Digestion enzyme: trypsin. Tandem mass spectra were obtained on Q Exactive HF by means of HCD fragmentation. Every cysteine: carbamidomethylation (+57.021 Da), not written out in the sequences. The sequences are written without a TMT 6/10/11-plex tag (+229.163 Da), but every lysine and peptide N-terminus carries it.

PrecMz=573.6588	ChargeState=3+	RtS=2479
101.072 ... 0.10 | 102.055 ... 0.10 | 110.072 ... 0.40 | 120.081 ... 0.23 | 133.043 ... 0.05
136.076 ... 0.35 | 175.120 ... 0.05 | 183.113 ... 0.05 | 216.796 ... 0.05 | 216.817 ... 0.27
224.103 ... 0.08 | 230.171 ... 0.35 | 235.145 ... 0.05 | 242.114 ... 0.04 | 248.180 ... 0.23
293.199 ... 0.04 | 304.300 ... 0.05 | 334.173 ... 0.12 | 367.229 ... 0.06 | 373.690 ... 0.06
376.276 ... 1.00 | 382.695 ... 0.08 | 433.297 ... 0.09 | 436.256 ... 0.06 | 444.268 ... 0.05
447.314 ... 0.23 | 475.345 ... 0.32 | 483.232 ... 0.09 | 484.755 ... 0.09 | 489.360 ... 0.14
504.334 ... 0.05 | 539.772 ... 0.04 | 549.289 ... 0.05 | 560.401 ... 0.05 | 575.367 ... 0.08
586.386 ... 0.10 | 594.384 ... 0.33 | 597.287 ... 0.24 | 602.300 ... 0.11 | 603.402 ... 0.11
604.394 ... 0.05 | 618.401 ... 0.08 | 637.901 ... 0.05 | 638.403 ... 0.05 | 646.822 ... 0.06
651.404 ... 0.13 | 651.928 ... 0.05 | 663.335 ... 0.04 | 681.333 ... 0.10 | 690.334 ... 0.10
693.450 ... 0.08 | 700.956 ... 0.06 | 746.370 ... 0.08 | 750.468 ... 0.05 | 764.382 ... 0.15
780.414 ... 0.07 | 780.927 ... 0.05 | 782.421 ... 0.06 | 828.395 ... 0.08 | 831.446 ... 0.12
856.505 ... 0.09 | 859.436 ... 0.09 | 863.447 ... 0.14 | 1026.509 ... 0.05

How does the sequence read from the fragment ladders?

The precursor's neutral mass is 1717.955 Da, given m/z 573.6588 and charge 3+.

y series, C-terminal end first, starting from the mass of water plus a proton (19.018):
y1 376.276: +357.258 = K(+229.16)
y2 447.314: +71.038 = A
y3 594.384: +147.070 = F
y4 693.450: +99.066 = V
y5 856.505: +163.055 = Y
The last y ion falls 862.46 short of MH+, which corresponds to an unassigned stretch

b series, reading in from the N-terminus, initial value a proton (1.007):
b? 549.289: +548.282 = an unassigned stretch
b? 663.335: +114.046 = N
b? 764.382: +101.047 = T
b? 863.447: +99.065 = V
b? 1026.509: +163.062 = Y

Putting the steps together: <548.282>NTVYVFAK. This is not a full sequence.

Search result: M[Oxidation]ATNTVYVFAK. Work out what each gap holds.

- [TMT6plex]-M[Oxidation]AT: calculated 548.283, observed 548.282
Whole peptide: calculated 1717.948 Da, measured 1717.955.

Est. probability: 0.99
Peak identities:
  120.081 imm(F)
  136.076 imm(Y)
  230.171 whole tag
  376.276 y1
  447.314 y2
  549.289 b3
  594.384 y3
  663.335 b4
  693.450 y4
  746.370 b5-H2O
  764.382 b5
  856.505 y5
  863.447 b6
  1026.509 b7